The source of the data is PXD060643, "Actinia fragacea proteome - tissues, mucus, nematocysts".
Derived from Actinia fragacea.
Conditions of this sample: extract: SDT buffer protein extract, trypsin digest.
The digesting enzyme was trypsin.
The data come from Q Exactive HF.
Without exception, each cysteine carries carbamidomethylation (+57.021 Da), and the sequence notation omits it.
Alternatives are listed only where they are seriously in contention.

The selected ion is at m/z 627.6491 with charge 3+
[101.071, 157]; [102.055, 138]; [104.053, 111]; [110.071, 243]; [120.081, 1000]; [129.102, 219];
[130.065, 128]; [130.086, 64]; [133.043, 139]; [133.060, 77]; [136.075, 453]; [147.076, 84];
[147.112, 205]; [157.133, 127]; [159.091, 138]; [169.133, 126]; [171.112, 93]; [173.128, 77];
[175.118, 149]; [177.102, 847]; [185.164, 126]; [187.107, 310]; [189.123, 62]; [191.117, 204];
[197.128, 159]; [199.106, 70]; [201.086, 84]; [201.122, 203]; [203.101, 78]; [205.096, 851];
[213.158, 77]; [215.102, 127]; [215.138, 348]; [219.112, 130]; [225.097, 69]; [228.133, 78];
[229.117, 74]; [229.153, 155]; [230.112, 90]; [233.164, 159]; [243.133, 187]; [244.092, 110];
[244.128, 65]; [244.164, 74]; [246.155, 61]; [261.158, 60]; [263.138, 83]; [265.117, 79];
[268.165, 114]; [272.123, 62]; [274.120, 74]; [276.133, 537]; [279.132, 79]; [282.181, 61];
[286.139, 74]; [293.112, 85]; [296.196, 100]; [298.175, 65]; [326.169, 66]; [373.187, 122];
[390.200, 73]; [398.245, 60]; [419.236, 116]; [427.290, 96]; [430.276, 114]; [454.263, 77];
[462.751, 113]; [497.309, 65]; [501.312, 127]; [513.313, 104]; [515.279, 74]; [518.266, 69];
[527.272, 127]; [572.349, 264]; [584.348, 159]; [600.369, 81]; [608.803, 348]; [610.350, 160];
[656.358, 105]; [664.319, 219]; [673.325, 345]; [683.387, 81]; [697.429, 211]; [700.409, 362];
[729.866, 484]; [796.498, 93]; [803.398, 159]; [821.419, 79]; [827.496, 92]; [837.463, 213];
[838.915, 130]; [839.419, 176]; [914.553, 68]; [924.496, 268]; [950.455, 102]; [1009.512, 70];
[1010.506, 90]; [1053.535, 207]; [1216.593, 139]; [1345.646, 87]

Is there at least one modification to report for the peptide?
Modifications to report: none.

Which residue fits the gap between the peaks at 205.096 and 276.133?
The gap comes to 71.037. The residue that fits is alanine (A), residue mass 71.037.

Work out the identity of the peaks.
mz,ion
101.071,immonium Q
102.055,immonium E
110.071,immonium H
120.081,immonium F
136.075,immonium Y
175.118,y1
177.102,a2
191.117,internal FA-CO
205.096,b2
215.138,internal LE-CO
219.112,internal FA
225.097,internal SH
233.164,internal FL-CO
243.133,internal LE
246.155,y2
261.158,internal FL
265.117,internal EY-CO
276.133,b3
293.112,internal EY
390.200,internal FLE
419.236,y8(2+)
430.276,y4
462.751,y9(2+)
501.312,y5
527.272,y10(2+)
572.349,y6
608.803,y11(2+)
664.319,y12-H2O(2+)
673.325,y12(2+)
700.409,y7
729.866,y13(2+)
803.398,y14(2+)
837.463,y8
838.915,y15(2+)
839.419,y15(2+)+i
924.496,y9
1053.535,y10
1216.593,y11
1345.646,y12

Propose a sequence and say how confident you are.
GFAFLEYESHQAAALAR
Reliability: almost certain

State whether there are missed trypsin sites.
The peptide contains none.

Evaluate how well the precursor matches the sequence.
Compared with the calculated m/z (627.6478), the error amounts to +2.0 ppm.

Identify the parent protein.
Heterogeneous nuclear ribonucleoprotein R-like (LOC116302305, A0A6P8IKW7, Actinia tenebrosa), residues 279 to 295.